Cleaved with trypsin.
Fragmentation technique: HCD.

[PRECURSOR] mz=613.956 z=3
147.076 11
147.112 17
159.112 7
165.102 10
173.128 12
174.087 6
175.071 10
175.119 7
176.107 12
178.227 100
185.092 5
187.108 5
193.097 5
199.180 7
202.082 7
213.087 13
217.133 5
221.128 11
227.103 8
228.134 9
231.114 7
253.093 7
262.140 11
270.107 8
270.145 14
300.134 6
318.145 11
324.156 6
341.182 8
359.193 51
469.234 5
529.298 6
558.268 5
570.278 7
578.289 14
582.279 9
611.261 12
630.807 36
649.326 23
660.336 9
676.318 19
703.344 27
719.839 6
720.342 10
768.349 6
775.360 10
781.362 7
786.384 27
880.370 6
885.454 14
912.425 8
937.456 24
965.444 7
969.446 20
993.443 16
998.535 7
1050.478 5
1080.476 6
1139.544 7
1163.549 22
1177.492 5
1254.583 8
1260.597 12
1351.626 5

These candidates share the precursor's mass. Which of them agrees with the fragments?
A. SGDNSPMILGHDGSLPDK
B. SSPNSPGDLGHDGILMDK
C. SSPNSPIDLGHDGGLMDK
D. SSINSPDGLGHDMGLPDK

D
Matches among the b and y ions: 3 for A, 4 for B, 3 for C and 15 for D.

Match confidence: very strong, 99%
Peak annotations: a2 (147.076); y1 (147.112); b2 (175.071); internal-GLG (228.134); y2 (262.140); internal-PDG (270.107); b3-H2O (270.145); y3-H2O (341.182); y3 (359.193); y5 (529.298); y11(2+) (570.278); y6 (660.336); y13(2+) (676.318); y14(2+) (719.839); y15-NH3(2+) (768.349); y7 (775.360); y8 (912.425); y9 (969.446); y11 (1139.544); y12 (1254.583); y13 (1351.626)
Another precursor seems to contribute: FTSVFPPEPHPVAC(cam)EK, 3+, precursor 614.63. Ions: y6 (703.344); y8 (937.456); y10 (1163.549); y11 (1260.597)